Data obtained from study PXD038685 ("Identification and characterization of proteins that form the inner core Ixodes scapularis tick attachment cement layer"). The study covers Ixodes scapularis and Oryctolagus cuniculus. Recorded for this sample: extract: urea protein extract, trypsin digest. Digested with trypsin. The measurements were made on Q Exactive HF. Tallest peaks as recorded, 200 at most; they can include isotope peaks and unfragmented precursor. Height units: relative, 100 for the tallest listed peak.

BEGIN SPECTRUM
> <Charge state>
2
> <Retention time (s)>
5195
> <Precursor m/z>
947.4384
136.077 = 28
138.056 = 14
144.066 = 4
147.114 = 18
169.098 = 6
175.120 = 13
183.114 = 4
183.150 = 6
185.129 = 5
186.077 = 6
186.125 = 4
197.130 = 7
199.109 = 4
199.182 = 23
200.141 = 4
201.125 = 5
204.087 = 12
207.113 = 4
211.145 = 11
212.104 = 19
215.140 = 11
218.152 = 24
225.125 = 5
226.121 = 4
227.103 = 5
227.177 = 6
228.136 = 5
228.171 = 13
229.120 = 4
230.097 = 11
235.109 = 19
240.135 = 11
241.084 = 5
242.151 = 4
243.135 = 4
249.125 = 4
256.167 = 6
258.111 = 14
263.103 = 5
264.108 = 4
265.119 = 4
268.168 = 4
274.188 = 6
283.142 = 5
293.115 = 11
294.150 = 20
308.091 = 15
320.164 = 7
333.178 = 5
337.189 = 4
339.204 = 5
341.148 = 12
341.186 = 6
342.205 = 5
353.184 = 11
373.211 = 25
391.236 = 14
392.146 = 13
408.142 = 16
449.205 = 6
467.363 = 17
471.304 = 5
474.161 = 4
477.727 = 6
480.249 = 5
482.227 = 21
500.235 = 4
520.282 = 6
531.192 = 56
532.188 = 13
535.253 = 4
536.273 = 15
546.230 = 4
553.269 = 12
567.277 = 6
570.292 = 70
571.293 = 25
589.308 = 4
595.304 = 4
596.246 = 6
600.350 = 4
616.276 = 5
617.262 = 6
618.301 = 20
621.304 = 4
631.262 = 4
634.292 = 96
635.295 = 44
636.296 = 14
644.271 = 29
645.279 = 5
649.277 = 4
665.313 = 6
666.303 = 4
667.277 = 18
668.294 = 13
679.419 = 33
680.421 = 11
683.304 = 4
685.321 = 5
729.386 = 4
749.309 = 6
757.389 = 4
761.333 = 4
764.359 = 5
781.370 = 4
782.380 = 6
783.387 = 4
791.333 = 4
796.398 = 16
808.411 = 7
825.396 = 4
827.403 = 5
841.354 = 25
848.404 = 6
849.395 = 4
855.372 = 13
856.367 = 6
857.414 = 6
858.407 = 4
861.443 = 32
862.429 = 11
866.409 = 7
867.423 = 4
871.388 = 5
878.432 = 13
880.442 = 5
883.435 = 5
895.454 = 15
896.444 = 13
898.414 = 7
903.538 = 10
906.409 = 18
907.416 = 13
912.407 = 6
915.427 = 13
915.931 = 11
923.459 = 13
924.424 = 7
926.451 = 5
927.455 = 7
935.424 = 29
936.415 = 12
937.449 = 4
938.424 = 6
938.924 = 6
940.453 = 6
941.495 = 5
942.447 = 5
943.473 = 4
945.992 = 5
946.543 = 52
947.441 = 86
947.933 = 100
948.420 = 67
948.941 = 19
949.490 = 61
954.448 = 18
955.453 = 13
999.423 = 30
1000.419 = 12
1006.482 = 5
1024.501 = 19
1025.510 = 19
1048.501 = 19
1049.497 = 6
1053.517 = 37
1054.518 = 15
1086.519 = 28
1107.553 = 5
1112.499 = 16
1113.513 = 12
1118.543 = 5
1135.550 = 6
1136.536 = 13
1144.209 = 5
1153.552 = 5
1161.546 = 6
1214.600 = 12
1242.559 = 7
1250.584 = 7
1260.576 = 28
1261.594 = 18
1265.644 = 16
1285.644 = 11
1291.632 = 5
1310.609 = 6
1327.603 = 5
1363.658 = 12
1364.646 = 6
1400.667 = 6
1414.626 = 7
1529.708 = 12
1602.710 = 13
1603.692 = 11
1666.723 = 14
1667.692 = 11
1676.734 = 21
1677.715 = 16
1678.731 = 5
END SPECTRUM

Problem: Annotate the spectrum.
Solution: 147.11 = y_1 +K, 294.15 = y_2 +M(ox), 634.29 = y_5 +PNE, 749.31 = y_6 +D, 999.42 = y_8 +SY, 1112.50 = y_9 +L, 1666.72 = y_13, 228.17 = b_2 +VK, 391.24 = b_3 +Y, 520.28 = b_4 +E, 782.38 = b_6 +DF, 895.45 = b_7 +L, 1260.58 = b_10 +SYD, 570.29 = y_5-CH4SO, 616.28 = y_5-H2O, 617.26 = y_5-NH3, 685.32 = y_6-CH4SO, 1048.50 = y_9-CH4SO, 1602.71 = y_13-CH4SO, 211.15 = b_2-NH3, 764.36 = b_6-H2O, 878.43 = b_7-NH3, 1242.56 = b_10-H2O, 938.42 = precursor-H2O²⁺, 947.44 = precursor²⁺, 341.15 = internal PNE, 392.15 = internal EDF, 408.14 = internal YED, 136.08 = immonium Y, 571.29 = y_5-CH4SO M+1, 635.30 = y_5 M+1, 636.30 = y_5 M+2, 783.39 = b_6 M+1, 938.92 = precursor-H2O²⁺ M+1, 1000.42 = y_8 M+1, 1049.50 = y_9-CH4SO M+1

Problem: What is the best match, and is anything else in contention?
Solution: VKYEDFLSYDPNEM(ox)K [99%]

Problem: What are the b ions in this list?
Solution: b2, b3, b4, b6, b7 and b10.

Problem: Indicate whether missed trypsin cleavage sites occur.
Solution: No cut occurred after K2, so the count is 1.

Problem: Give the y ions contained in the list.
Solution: y1, y2, y5, y6, y8, y9 and y13.

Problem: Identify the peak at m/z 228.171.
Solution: m/z 228.171 is labelled b_2, which refers to the first 2 residues (VK), charge 1+.